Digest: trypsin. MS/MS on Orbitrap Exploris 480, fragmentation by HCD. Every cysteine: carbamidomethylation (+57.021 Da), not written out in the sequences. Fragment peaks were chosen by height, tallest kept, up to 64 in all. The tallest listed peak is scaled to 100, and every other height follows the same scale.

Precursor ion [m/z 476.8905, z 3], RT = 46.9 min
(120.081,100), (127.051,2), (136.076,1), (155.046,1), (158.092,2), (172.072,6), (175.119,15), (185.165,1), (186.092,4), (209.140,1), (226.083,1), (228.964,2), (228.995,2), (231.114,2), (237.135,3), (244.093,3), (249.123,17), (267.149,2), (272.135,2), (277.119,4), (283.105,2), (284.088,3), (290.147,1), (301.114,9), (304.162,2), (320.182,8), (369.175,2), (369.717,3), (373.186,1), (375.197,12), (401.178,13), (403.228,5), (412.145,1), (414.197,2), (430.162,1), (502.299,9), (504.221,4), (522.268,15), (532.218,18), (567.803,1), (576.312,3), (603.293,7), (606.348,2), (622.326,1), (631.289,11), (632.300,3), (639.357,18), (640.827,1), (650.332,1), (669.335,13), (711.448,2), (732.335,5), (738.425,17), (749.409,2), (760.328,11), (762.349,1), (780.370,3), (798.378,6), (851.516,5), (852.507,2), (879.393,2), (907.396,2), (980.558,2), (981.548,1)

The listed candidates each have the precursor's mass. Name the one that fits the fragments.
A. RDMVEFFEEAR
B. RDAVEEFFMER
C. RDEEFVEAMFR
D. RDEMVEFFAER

RDEMVEFFAER, labeled D. b and y ions matched in the spectrum: 5 for A, 3 for B, 3 for C and 12 for D.

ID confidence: firm
Matched peaks: 120.08 (imm(F)), 158.09 (y1-NH3), 175.12 (y1), 231.11 (internal-MV), 249.12 (internal-EF-CO), 272.14 (b2), 277.12 (internal-EF), 304.16 (y2), 373.19 (a3), 375.20 (y3), 401.18 (b3), 504.22 (a4), 522.27 (y4), 532.22 (b4), 603.29 (a5), 631.29 (b5), 669.34 (y5), 732.34 (a6), 760.33 (b6), 780.37 (y6-H2O), 798.38 (y6), 907.40 (b7)